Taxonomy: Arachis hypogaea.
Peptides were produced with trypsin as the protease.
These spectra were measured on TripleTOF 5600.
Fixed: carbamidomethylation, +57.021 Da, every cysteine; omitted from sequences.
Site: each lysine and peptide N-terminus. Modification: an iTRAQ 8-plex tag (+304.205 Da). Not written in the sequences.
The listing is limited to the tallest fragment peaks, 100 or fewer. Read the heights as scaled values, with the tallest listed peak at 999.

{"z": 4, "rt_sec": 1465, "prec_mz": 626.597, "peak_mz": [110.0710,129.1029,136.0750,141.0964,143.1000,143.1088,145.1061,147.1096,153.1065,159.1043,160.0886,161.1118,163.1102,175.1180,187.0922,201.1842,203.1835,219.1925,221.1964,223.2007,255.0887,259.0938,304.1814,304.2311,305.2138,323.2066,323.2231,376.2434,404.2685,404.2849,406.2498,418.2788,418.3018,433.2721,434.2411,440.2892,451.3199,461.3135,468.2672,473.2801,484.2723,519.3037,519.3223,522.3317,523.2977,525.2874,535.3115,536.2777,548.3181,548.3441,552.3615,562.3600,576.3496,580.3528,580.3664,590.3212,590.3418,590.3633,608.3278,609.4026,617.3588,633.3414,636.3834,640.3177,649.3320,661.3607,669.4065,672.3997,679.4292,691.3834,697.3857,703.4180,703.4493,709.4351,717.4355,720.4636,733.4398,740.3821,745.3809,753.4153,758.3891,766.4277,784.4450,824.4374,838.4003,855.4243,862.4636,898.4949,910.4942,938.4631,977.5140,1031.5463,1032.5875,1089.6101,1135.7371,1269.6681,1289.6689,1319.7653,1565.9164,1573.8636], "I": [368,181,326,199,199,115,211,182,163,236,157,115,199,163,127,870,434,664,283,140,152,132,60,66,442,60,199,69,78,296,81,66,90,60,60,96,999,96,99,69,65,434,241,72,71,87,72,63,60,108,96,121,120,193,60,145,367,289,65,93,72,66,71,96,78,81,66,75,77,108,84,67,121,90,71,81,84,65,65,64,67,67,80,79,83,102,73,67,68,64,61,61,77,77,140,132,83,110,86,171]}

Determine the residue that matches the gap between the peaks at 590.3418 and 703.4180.
The gap is 113.0762, which matches leucine or isoleucine (L/I), residue mass 113.0841.

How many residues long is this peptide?
The peptide has 14 residues.

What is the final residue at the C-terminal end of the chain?
Lysine, written K.

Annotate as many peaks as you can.
451.32 is y1 | 580.37 is y2 | 824.44 is y4 | 938.46 is y5 | 404.28 is b1 | 519.30 is b2 | 590.34 is b3 | 703.42 is b4 | 1135.74 is b5 | 669.41 is b7++ | 1565.92 is b9 | 691.38 is y3-H2O | 617.36 is b6-NH3++ | 1319.77 is b7-H2O | 717.44 is b8-NH3++ | 562.36 is a3 | 305.21 is cleaved tag

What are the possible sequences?
VDAIKDSLDNDEEK, probability 0.99

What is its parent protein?
RuBisCO large subunit-binding protein subunit beta (Ahy_B08g091745, A0A444Y2S5), residues 482 to 495.

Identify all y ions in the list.
y1, y2, y4 and y5.

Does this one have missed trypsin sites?
The enzyme failed to cut after K5, giving a count of 1.